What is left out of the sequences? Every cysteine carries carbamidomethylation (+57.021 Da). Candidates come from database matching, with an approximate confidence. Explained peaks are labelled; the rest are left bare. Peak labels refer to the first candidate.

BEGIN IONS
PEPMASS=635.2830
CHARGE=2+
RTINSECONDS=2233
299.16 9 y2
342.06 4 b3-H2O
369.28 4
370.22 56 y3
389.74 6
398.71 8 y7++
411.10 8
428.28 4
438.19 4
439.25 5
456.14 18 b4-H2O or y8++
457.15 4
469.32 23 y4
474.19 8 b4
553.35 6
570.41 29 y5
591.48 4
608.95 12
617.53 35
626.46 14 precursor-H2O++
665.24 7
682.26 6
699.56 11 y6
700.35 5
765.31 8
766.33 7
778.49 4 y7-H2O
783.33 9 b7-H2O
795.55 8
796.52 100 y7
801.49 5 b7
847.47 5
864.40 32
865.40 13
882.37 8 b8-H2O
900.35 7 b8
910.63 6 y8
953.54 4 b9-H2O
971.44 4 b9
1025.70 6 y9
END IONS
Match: EDDNPETVANR[Label:13C(6)15N(4)] [secure]
Mods: a heavy SILAC label on R11
Calculated monoisotopic mass: 1268.5508 Da
Intensity explained: 65%
Backbone bonds with an ion: 8 of 10
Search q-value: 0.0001
From protein: Adenylate kinase (adk, P65201)

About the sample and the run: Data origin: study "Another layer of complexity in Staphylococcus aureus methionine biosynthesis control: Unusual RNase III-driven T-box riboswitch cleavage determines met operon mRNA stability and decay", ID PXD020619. The sample analysed here came from Staphylococcus aureus subsp. aureus str. Newman. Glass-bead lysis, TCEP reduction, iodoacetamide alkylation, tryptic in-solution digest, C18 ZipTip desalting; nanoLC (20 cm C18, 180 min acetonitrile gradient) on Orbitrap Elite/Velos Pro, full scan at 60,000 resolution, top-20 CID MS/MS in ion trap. The enzyme used for digestion was trypsin. For these spectra the fragmentation method was CID. Expect fragment mass errors of up to 0.5 m/z.